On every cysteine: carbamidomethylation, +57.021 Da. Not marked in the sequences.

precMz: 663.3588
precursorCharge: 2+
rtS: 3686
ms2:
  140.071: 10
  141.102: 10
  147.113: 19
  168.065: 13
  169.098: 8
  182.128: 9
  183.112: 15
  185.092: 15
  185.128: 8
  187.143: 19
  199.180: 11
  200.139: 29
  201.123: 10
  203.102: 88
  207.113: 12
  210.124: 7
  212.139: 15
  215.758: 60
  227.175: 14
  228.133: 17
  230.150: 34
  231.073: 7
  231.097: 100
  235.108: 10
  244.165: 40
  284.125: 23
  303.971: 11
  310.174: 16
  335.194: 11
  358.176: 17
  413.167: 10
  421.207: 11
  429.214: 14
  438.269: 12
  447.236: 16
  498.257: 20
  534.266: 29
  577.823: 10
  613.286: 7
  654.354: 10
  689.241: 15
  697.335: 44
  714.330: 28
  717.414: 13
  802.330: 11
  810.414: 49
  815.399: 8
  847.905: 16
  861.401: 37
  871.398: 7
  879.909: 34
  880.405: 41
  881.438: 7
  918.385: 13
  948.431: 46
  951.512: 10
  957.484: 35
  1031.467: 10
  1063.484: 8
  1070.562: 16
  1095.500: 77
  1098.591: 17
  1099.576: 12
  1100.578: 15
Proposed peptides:
  QVFAYSTATIPK | 0.90
Theoretical neutral mass: 1324.7027 Da
Order not fixed by the main ion series: Q1-V2, A4-Y5, S6-I10
Annotation:
y1: 147.113
a2: 200.139
b2-H2O: 210.124
b2: 228.133
y2: 244.165
b3-NH3: 358.176
b4-NH3: 429.214
precursor-H2O++: 654.354
y7: 717.414
y9: 951.512
y10: 1098.591
Probable second peptide in the scan: TKPADEEM[Oxidation]LFIYSHYK, 3+, precursor 663.32. Ions: b2 230.150, y2 310.174, y3 447.236, y4 534.266, y5 697.335, y6 810.414, b8 918.385, y7 957.484, b9 1031.467, y8 1070.562

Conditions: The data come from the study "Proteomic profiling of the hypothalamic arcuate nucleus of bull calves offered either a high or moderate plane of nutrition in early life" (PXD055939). Material from Bos taurus was analysed. Recorded for this sample: material: hypothalamic arcuate nucleus. Proteolysis: trypsin. Acquisition: HCD on Q Exactive HF.